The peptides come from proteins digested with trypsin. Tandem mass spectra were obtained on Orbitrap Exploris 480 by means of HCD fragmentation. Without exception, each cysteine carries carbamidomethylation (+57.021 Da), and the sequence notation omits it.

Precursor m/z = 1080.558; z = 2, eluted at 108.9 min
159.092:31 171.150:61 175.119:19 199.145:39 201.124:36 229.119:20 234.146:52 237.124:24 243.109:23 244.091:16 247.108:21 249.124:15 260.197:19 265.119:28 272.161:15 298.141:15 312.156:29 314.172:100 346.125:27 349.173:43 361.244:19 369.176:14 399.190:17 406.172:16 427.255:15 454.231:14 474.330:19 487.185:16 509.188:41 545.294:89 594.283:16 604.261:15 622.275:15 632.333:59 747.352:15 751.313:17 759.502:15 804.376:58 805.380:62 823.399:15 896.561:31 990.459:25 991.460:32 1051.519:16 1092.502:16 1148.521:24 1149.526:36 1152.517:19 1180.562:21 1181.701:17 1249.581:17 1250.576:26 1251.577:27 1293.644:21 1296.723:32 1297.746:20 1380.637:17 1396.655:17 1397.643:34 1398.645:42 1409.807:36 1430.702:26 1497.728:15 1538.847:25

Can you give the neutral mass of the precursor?
Multiplying (m/z − 1.00728) by 2 gives a neutral mass of 2159.101 Da.

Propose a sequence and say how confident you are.
YTEDLELDDAVHTAILTLK
Probability correct: 0.99
Could also be: none

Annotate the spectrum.
509.188: b4, 1409.807: y13, 1296.723: y12, 896.561: y8, 265.119: b2, 346.125: int. TED, 1538.847: y14, 237.124: a2, 247.108: b2-H2O, 260.197: y2, 474.330: y4, 361.244: y3, 1181.701: y11, 751.313: b6, 622.275: b5, 604.261: b5-H2O, 759.502: y7
Probably co-isolated: VVDLSASFEGSQDQNYVFTGTWGDSPVDSK (3+), giving 199.145: b2, 234.146: y2, 314.172: b3, 349.173: y3, 427.255: b4, 545.294: y5, 747.352: y7, 804.376: y8, 990.459: y9, 1148.521: y11, 1249.581: y12